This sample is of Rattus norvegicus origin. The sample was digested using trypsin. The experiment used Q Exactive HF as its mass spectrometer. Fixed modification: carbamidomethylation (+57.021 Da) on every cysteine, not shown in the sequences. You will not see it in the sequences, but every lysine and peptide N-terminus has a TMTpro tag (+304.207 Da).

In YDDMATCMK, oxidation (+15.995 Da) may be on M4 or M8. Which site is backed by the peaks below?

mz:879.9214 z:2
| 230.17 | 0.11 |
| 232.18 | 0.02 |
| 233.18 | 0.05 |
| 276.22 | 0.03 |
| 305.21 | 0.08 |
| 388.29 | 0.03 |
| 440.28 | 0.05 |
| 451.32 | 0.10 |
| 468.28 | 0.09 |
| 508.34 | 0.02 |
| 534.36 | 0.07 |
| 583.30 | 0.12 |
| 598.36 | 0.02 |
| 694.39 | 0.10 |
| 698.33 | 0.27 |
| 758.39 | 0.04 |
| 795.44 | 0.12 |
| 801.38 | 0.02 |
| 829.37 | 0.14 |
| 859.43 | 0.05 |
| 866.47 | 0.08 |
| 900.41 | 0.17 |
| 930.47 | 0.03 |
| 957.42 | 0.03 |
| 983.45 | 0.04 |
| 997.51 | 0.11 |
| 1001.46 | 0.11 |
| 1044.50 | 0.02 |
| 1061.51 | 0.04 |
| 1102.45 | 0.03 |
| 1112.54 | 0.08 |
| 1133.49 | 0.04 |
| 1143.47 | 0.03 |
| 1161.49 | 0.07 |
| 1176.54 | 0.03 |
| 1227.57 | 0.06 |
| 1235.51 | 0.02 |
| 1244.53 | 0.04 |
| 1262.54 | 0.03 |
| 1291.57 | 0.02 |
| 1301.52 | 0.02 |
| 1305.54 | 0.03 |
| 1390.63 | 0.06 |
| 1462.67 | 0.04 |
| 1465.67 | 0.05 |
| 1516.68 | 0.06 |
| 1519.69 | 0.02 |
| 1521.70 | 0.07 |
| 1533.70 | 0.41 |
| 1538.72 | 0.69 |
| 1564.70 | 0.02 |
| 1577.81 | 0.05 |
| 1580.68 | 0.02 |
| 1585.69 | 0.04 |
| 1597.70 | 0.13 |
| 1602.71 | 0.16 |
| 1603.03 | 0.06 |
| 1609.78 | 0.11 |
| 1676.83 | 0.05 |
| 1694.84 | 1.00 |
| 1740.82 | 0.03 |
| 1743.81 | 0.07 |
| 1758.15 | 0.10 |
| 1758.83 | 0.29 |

The observation of b4 at 829.37, b5 at 900.41 and b6 at 1001.46 is consistent with M8 and inconsistent with M4. Site assignment: M8 (YDDMATCM[Oxidation]K).

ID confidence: secure, 99%
Explained peaks: 305.21 -> tag ion, 440.28 -> a1, 451.32 -> y1, 468.28 -> b1, 534.36 -> y2-CH4SO, 583.30 -> b2, 598.36 -> y2, 694.39 -> y3-CH4SO, 698.33 -> b3, 758.39 -> y3, 795.44 -> y4-CH4SO, 801.38 -> a4, 829.37 -> b4, 859.43 -> y4, 866.47 -> y5-CH4SO, 900.41 -> b5, 930.47 -> y5, 983.45 -> b6-H2O, 997.51 -> y6-CH4SO, 1001.46 -> b6, 1061.51 -> y6, 1112.54 -> y7-CH4SO, 1133.49 -> a7, 1143.47 -> b7-H2O, 1161.49 -> b7, 1176.54 -> y7, 1227.57 -> y8-CH4SO, 1244.53 -> b8-CH4SO, 1291.57 -> y8, 1758.83 -> precursor